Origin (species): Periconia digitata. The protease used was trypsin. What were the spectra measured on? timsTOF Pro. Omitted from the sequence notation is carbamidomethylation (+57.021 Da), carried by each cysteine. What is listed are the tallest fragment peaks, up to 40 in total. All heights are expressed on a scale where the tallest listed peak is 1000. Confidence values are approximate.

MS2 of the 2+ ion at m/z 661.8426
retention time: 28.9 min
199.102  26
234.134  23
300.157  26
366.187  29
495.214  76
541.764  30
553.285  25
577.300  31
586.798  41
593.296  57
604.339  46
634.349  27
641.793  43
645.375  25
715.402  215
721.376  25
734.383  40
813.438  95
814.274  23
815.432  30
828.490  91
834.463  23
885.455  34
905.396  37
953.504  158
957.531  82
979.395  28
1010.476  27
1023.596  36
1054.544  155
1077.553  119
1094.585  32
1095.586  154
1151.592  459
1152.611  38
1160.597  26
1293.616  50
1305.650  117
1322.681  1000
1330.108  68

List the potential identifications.
* DLHEILLQDAR - 90%

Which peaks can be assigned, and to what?
b4 495.214 | y10 2+ 604.339 | y6 715.402 | b6 721.376 | y7 828.490 | b7 834.463 | y8 957.531 | b9 1077.553 | y9 1094.585

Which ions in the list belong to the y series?
y6, y7, y8, y9 and y10.

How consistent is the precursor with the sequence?
m/z calculated: 661.8568. Resulting error: -21.4 ppm.

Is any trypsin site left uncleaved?
No site was missed.